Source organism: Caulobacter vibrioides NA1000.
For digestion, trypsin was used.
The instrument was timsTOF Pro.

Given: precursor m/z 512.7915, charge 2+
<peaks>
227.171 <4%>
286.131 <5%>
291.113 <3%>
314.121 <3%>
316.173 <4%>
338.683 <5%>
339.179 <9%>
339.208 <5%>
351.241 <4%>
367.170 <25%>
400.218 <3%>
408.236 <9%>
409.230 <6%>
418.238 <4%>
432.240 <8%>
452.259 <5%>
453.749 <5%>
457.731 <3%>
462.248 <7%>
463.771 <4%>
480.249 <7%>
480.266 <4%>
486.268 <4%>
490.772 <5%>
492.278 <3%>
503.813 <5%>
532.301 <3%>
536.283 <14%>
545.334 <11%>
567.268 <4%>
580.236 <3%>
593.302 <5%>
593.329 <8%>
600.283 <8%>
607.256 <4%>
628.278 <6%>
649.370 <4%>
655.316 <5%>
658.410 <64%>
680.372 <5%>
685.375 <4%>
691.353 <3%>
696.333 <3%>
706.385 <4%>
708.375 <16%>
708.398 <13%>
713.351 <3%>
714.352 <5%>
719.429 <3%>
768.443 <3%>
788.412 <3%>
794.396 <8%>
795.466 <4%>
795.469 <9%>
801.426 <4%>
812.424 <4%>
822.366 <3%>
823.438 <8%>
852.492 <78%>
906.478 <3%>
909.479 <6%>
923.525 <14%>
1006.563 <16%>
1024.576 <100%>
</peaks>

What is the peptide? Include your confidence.
TAGHLIDGLK
Probability correct: 99%

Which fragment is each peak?
432.240 (y4), 545.334 (y5 +I), 658.410 (y6 +L), 795.469 (y7 +H), 852.492 (y8 +G), 923.525 (y9 +A), 367.170 (b4), 480.249 (b5 +L), 593.329 (b6 +I), 708.375 (b7 +D), 418.238 (y8-NH3 2+), 453.749 (y9-NH3 2+), 462.248 (b5-H2O), 452.259 (a5), 680.372 (a7), 1024.576 (prec)

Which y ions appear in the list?
y4, y5, y6, y7, y8 and y9.

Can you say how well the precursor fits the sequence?
m/z (calc) = 512.7929; error = -2.8 ppm.

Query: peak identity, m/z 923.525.
The peak at m/z 923.525 is the ion y9, which here means the last 9 residues (AGHLIDGLK), charge 1+.